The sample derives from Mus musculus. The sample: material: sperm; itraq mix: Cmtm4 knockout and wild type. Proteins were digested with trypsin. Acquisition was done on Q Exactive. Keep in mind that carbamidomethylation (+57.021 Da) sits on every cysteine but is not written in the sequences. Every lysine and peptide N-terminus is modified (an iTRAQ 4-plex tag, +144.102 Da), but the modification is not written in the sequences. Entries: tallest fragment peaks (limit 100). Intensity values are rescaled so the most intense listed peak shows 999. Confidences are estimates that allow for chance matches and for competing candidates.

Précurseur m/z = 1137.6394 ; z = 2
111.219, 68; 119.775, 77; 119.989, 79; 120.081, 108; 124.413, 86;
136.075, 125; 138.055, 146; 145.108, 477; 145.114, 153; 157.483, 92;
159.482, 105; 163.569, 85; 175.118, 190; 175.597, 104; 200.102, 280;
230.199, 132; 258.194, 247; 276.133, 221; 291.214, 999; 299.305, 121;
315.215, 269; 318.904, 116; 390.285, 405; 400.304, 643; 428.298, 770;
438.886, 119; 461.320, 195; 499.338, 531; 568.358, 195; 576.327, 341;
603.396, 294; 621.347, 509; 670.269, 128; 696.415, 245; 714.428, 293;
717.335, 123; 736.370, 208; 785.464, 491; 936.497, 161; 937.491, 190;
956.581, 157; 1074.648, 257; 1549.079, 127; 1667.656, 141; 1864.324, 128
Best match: IGIASQALGIAQASLDCAVK, 99%
Error: -0.6 ppm | Bond coverage: 12 of 19 | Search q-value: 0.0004 | Protein match: Short-chain specific acyl-CoA dehydrogenase, mitochondrial (Acads, Q07417) | Position in protein: 273-292 | Species: Mus musculus
Peak annotations: 291.214 y1 | 390.285 y2 | 461.320 y3 | 621.347 y4 | 736.370 y5 | 936.497 y7 | 258.194 b1 | 315.215 b2 | 428.298 b3 | 499.338 b4 | 714.428 b6 | 785.464 b7 | 568.358 b5-H2O | 696.415 b6-H2O | 230.199 a1 | 400.304 a3 | 200.102 internal-QA | 145.108 tag ion